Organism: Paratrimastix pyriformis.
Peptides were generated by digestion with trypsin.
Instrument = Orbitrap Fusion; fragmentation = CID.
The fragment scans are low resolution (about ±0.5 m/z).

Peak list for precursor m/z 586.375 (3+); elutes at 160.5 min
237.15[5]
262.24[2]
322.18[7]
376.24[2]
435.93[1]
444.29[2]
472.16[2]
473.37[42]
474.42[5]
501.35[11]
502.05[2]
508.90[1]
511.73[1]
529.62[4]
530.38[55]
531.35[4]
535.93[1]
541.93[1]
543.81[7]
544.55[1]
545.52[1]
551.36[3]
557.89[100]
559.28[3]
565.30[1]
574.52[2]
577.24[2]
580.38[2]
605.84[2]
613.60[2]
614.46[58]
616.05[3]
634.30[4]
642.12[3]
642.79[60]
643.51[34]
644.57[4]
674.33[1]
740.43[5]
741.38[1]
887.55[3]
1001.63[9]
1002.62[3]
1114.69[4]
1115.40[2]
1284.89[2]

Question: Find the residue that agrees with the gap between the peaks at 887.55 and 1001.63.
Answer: A residue mass of 114.04, that of asparagine (N), matches the observed gap of 114.08.

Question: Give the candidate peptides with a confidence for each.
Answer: [TMT6plex]-LLNGLFNIIGPK[TMT6plex] - 99%

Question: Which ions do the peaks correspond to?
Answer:
473.37,y_2
237.15,y_2^2
530.38,y_3
643.51,y_4
322.18,y_4^2
740.43,b_5
887.55,b_6
444.29,b_6^2
1001.63,b_7
501.35,b_7^2
1114.69,b_8
557.89,b_8^2
614.46,b_9^2
642.79,b_10^2
580.38,prec-18^3
474.42,y_2 isotope
531.35,y_3 isotope
644.57,y_4 isotope
741.38,b_5 isotope
1002.62,b_7 isotope

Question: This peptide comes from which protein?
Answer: Glycolipid transfer protein (PAPYR_5931, A0ABQ8UIY4), residues 47 to 58.

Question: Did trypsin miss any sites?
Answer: Zero missed sites.

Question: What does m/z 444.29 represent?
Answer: That peak, m/z 444.29, is b_6^2: the first 6 residues (LLNGLF), charge 2+.